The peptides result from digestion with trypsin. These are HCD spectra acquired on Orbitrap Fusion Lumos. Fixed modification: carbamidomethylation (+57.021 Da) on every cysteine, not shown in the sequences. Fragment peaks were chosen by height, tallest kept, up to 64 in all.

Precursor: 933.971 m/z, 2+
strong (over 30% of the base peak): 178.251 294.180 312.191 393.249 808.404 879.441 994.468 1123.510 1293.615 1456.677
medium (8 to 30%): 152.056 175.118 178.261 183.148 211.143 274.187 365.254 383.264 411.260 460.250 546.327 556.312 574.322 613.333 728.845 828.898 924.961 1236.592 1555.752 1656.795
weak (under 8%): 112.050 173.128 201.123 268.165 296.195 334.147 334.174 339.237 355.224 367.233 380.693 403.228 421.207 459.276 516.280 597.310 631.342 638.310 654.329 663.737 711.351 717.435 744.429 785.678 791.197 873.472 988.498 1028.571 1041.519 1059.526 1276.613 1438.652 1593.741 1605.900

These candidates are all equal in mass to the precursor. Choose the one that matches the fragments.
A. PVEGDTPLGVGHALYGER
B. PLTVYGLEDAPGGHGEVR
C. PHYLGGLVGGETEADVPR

Pick B, PLTVYGLEDAPGGHGEVR.

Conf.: almost certain, 99%
Fragment assignments: y1 = 175.118, y2 = 274.187, y3 = 403.228, y4 = 460.250, y5 = 597.310, y6 = 654.329, y7 = 711.351, y8 = 808.404, y9 = 879.441, y10 = 994.468, y11 = 1123.510, y12 = 1236.592, y13 = 1293.615, y14 = 1456.677, y14^2 = 728.845, y15 = 1555.752, y16 = 1656.795, y16^2 = 828.898, b2 = 211.143, b3 = 312.191, b4 = 411.260, b5 = 574.322, b6 = 631.342, b7 = 744.429, b8 = 873.472, b9 = 988.498, b10 = 1059.526, b16 = 1593.741, y13-18^2 = 638.310, b3-18 = 294.180, b4-18 = 393.249, b5-18 = 556.312, b6-18 = 613.333, b10-18 = 1041.519, a2 = 183.148, a4 = 383.264, a5 = 546.327, parent-18^2 = 924.961, TV-28 internal = 173.128, TV internal = 201.123, YGL internal = 334.174, TVYG internal = 421.207